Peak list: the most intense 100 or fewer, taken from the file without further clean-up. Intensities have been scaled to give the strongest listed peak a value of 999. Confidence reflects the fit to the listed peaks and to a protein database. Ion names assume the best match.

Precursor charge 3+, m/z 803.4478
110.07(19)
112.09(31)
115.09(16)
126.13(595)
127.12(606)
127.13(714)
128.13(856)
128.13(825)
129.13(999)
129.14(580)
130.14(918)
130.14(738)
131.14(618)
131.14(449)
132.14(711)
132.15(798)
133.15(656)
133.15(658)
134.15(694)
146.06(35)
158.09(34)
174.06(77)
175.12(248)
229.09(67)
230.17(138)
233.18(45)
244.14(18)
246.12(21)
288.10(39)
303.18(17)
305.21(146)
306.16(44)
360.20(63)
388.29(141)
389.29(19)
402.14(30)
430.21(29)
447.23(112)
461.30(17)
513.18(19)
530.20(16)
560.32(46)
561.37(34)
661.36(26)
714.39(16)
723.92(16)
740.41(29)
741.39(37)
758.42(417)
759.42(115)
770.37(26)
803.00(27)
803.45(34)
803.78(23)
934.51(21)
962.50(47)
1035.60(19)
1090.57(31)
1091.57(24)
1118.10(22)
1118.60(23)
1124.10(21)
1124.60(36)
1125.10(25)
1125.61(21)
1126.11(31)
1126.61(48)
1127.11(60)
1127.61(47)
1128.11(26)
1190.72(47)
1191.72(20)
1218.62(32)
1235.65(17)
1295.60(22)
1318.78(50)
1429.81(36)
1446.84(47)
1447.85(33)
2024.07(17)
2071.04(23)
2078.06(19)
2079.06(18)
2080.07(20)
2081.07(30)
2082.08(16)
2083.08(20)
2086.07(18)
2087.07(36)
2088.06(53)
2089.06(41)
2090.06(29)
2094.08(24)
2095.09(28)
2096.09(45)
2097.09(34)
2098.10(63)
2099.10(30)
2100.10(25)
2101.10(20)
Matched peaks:
175.12 → y1 +R
303.18 → y2 +Q
360.20 → y3 +G
447.23 → y4 +S
560.32 → y5 +L
661.36 → y6 +T
758.42 → y7 +P
1190.72 → y8 +K(tmtpro)
1318.78 → y9 +Q
1446.84 → y10 +Q
723.92 → y10^2+
174.06 → b1 +(ac)-M
288.10 → b2 +N
402.14 → b3 +N
530.20 → b4 +Q
962.50 → b5 +K(tmtpro)
1090.57 → b6 +Q
1218.62 → b7 +Q
158.09 → y1-NH3
430.21 → y4-NH3
740.41 → y7-H2O
741.39 → y7-NH3
1429.81 → y10-NH3
513.18 → b4-NH3
146.06 → a1
934.51 → a5
803.45 → parent^3+
229.09 → internal-NN
561.37 → internal-QK(tmtpro)
112.09 → imm(R-NH3)
305.21 → whole tag
126.13 → reporter
127.12 → reporter
127.13 → reporter
128.13 → reporter
128.13 → reporter
129.13 → reporter
129.14 → reporter
130.14 → reporter
130.14 → reporter
131.14 → reporter
131.14 → reporter
132.14 → reporter
132.15 → reporter
133.15 → reporter
133.15 → reporter
134.15 → reporter
759.42 → y7 isotope
803.78 → parent^3+ isotope
1091.57 → b6 isotope
1191.72 → y8 isotope
1447.85 → y10 isotope
Likeliest peptide: (ac)-MNNQK(tmtpro)QQK(tmtpro)PTLSGQR
Certainty: 0.99
Chemical formula: C89[13C]14H176N28[15N]4O31S
Monoisotopic mass: 2407.3251 Da
Bond coverage: 14 of 14
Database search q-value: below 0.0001

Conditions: The sample was taken from Homo sapiens. Conditions of this sample: strain: LNCaP; material: nuclear lysate. enzyme=trypsin. Setup: Orbitrap Exploris 480, HCD.